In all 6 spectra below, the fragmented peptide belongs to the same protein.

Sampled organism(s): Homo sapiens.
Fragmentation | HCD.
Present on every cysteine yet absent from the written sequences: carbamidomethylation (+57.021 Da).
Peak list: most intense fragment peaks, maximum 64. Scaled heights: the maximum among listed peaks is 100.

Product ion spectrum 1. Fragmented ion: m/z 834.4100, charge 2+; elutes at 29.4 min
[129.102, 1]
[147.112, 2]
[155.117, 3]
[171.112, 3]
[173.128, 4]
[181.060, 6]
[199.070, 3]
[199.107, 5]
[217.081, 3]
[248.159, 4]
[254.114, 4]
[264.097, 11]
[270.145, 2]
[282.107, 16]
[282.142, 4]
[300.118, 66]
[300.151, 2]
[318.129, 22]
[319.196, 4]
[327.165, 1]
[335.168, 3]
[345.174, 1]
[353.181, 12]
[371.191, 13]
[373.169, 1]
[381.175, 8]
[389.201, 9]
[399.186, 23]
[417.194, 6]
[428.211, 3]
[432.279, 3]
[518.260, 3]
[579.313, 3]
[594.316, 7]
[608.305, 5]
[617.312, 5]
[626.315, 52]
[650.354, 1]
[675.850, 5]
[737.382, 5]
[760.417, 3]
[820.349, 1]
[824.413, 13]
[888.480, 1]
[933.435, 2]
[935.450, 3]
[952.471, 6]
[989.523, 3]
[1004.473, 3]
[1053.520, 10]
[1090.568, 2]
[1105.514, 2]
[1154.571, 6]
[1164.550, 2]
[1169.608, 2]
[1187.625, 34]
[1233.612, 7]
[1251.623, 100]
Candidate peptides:
  ESTVPTTQSSAM(+15.99)LATK (near certain, 99%)
Peak identities:
mz,ion
129.102,y1-H2O
147.112,y1
171.112,int. PT-CO
199.070,b2-H2O
199.107,int. PT
217.081,b2
248.159,y2
300.118,b3-H2O
318.129,b3
319.196,y3
389.201,a4
399.186,b4-H2O
417.194,b4
428.211,int. PTTQ
432.279,y4
518.260,y10-H2O++
579.313,y5
594.316,y12-CH4SO++
617.312,y12-H2O++
626.315,y12++
650.354,y6
675.850,y13++
737.382,y7
760.417,y8-CH4SO
824.413,y8
888.480,y9-CH4SO
935.450,y9-NH3
952.471,y9
989.523,y10-CH4SO
1053.520,y10
1090.568,y11-CH4SO
1154.571,y11
1187.625,y12-CH4SO
1233.612,y12-H2O
1251.623,y12

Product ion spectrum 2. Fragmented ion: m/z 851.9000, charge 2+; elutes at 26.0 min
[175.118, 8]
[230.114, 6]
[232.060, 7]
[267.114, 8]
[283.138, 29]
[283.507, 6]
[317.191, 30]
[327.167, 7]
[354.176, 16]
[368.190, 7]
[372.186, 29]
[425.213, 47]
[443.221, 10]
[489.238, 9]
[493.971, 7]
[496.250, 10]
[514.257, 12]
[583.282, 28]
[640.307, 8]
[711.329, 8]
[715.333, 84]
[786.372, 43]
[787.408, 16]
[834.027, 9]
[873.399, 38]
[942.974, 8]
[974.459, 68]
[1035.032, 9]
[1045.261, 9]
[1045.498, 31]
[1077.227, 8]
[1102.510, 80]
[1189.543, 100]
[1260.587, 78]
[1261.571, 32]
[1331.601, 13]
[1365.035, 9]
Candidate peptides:
  GATAAAASGATSAPEGDAAR (near certain, 99%)
Peak identities:
mz,ion
175.118,y1
230.114,b3
283.138,b4-H2O
317.191,y3
354.176,b5-H2O
372.186,b5
425.213,b6-H2O
443.221,b6
489.238,y5
496.250,b7-H2O
514.257,b7
583.282,b8-H2O
640.307,b9-H2O
711.329,b10-H2O
715.333,y7
786.372,y8
873.399,y9
974.459,y10
1045.498,y11
1102.510,y12
1189.543,y13
1260.587,y14
1331.601,y15

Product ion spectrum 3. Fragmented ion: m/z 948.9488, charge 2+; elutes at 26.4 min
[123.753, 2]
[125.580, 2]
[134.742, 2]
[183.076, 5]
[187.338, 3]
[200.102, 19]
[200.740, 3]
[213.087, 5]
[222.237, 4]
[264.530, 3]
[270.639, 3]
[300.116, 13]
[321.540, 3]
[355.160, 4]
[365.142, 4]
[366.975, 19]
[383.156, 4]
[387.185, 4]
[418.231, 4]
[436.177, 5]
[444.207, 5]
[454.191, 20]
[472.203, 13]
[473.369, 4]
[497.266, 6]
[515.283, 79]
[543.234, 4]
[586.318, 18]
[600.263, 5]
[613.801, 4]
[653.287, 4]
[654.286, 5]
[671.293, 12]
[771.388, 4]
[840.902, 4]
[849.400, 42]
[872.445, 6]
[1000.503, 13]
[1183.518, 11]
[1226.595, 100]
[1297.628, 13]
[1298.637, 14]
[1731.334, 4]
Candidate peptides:
  AQPDSTAPEGATGQAPPSSK (near certain, 99%)
Peak identities:
mz,ion
183.076,b2-NH3
200.102,b2
213.087,int. PD
300.116,int. PDS
355.160,int. APEG
418.231,y4
472.203,int. PDSTA
497.266,y5-H2O
515.283,y5
586.318,y6
600.263,b6
613.801,y13++
653.287,b7-H2O
671.293,b7
771.388,y8
849.400,y18++
872.445,y9
1000.503,y11
1183.518,b13
1226.595,y13
1297.628,y14
1298.637,y14 isotope

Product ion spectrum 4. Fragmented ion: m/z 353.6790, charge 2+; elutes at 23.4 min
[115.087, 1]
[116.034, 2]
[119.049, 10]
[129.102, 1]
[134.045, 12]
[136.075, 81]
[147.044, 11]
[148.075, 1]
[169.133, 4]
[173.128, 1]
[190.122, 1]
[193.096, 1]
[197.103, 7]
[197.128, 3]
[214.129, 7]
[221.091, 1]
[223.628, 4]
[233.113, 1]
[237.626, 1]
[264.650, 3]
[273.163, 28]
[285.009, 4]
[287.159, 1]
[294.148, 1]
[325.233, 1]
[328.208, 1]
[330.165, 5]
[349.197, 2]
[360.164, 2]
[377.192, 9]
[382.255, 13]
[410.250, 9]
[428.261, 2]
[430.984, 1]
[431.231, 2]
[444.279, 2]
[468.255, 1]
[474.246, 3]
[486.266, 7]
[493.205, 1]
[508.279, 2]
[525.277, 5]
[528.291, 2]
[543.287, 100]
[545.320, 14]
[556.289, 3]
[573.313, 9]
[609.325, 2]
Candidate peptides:
  YGRPVD (very likely, 95%)
Peak identities:
mz,ion
116.034,y1-H2O
134.045,y1
136.075,immonium Y
169.133,int. PV-CO
193.096,a2
197.128,int. PV
214.129,int. GR
221.091,b2
233.113,y2
237.626,b4++
287.159,b5++
330.165,y3
349.197,a3
360.164,b3-NH3
377.192,b3
410.250,int. GRPV
468.255,y4-H2O
474.246,b4
486.266,y4
525.277,y5-H2O
543.287,y5
545.320,a5
556.289,b5-NH3
573.313,b5

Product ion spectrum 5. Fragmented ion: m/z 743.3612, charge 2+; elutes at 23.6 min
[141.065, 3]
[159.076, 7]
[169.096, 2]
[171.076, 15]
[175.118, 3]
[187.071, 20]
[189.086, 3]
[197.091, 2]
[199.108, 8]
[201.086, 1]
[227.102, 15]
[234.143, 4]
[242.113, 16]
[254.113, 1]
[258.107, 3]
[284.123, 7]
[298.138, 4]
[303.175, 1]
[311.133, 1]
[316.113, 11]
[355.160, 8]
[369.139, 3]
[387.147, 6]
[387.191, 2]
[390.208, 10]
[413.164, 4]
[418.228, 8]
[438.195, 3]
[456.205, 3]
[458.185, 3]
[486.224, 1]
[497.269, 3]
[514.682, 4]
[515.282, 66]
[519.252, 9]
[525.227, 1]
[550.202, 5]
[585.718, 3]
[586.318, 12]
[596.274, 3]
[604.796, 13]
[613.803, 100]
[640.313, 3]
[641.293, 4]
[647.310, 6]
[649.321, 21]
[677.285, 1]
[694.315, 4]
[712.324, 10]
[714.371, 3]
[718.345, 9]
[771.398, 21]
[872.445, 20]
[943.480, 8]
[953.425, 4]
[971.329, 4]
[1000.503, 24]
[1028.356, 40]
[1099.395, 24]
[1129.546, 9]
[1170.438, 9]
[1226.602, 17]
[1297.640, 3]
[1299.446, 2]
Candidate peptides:
  STAPEGATGQAPPSSK (near certain, 99%)
Peak identities:
mz,ion
141.065,int. TG-H2O
159.076,int. TG
169.096,int. AP
171.076,b2-H2O
187.071,int. EG
189.086,b2
199.108,int. PE-CO
227.102,int. PE
234.143,y2
242.113,b3-H2O
258.107,int. EGA
284.123,int. PEG
298.138,int. APE
355.160,int. APEG
418.228,y4
456.205,int. PEGAT
497.269,y5-H2O
515.282,y5
525.227,b6-H2O
586.318,y6
604.796,y13-H2O++
613.803,y13++
640.313,y14-H2O++
649.321,y14++
714.371,y7
771.398,y8
872.445,y9
943.480,y10
953.425,b11-H2O
1000.503,y11
1129.546,y12
1226.602,y13
1297.640,y14

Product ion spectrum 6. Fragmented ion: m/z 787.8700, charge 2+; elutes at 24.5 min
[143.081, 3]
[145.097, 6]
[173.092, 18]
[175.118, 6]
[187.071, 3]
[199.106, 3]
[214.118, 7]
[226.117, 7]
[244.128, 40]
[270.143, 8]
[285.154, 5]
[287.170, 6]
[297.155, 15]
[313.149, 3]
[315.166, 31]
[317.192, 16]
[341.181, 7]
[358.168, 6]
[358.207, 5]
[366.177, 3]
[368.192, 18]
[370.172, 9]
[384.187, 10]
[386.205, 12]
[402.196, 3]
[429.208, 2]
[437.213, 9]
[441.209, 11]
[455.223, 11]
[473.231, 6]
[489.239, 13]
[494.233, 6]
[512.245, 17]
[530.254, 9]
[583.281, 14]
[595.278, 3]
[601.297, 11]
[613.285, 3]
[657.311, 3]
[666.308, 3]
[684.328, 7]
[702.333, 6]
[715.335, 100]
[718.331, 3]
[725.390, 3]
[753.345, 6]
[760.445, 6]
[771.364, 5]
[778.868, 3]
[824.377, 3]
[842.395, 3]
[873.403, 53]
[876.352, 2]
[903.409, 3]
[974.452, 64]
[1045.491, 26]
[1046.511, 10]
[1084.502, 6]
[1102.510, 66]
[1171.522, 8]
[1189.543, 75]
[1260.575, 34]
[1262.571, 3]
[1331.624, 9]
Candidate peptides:
  TAAAASGATSAPEGDAAR (near certain, 99%)
Peak identities:
mz,ion
143.081,int. AA
145.097,a2
173.092,b2
175.118,y1
187.071,int. EG
214.118,int. AAA
226.117,b3-H2O
244.128,b3
285.154,int. AAAA
287.170,a4
297.155,b4-H2O
315.166,b4
317.192,y3
358.207,a5
368.192,b5-H2O
386.205,b5
437.213,y9++
455.223,b6-H2O
473.231,b6
489.239,y5
512.245,b7-H2O
530.254,b7
583.281,b8-H2O
595.278,y13++
601.297,b8
657.311,y15-H2O++
666.308,y15++
684.328,b9-H2O
702.333,b9
715.335,y7
771.364,b10-H2O
778.868,p-H2O++
842.395,b11-H2O
873.403,y9
974.452,y10
1045.491,y11
1084.502,y12-H2O
1102.510,y12
1171.522,y13-H2O
1189.543,y13
1260.575,y14
1331.624,y15

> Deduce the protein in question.
CaM kinase-like vesicle-associated protein (CAMKV, Q8NCB2).

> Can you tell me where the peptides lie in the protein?
YGRPVD (197-202), GATAAAASGATSAPEGDAAR (353-372), TAAAASGATSAPEGDAAR (355-372), ESTVPTTQSSAMLATK (440-455), AQPDSTAPEGATGQAPPSSK (465-484), STAPEGATGQAPPSSK (469-484).

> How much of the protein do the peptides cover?
62 of 501 residues (12%).